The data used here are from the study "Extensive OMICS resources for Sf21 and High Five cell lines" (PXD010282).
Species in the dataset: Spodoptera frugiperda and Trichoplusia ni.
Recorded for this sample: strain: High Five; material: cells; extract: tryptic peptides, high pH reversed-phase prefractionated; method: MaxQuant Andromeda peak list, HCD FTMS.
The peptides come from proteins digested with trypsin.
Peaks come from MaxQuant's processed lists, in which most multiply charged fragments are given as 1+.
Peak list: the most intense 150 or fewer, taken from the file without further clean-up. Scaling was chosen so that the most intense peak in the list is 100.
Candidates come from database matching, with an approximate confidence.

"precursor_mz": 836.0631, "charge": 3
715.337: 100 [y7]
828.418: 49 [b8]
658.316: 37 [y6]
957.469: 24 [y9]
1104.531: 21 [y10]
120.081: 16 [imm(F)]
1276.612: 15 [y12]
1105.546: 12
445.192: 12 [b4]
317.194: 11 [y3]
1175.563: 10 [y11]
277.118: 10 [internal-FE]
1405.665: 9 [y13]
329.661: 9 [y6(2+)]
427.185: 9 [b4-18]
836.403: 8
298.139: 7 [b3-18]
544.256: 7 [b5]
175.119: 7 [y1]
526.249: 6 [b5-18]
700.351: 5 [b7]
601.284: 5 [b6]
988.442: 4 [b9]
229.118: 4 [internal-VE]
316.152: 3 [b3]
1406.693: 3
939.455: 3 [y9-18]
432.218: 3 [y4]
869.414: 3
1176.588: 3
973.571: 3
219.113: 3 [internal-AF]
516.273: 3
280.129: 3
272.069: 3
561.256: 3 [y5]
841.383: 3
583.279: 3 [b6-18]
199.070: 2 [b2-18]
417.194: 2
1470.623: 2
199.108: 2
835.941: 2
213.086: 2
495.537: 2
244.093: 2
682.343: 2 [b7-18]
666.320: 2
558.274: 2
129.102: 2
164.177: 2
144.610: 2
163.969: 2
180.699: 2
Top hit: ESVEVGVQC(cam)IETAFELGPEDAAR (confidence 99%)
PTMs: carbamidomethylation on C9
Calculated monoisotopic mass: 2505.1693 Da
Error: -0.7 ppm
Intensity explained: 85%
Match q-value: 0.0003
Neutral mass: 2505.167 Da
Stretches of unproven order: E1-V3, E15-L16